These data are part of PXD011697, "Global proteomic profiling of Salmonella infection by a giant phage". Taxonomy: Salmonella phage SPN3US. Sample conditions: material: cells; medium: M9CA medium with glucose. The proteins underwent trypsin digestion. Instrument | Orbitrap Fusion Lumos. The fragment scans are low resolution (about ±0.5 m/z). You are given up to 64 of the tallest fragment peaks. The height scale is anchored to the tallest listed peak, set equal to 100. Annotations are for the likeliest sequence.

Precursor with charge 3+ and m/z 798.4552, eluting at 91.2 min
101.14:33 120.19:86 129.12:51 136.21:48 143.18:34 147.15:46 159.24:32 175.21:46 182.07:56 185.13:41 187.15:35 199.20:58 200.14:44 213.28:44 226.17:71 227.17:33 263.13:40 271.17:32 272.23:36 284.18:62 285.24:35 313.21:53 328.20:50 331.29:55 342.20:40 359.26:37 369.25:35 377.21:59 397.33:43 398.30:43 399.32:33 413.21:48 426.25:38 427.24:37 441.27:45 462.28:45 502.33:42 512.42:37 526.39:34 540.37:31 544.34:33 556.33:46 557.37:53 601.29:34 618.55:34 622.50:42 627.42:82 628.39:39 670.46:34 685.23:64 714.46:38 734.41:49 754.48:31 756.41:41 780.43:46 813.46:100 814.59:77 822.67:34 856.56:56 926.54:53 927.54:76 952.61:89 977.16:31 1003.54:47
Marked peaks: 927.54 y17^2 | 856.56 y8 | 328.20 b4 | 1003.54 y9 | 147.15 y1 | 441.27 b5 | 502.33 y4 | 714.46 y6 | 601.29 y5 | 143.18 b2 | 271.17 b3 | 540.37 b6 | 977.16 y18^2
Top hit: AAQGIVPKPLDATQM(ox)AALVELLK, probability 0.99
Error: +1.6 ppm
Explained intensity: 19%
Backbone bonds with an ion: 11 of 22
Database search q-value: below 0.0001
Neutral mass: 2392.344 Da
Residues the ladder does not order: P7-Q14, E20-L22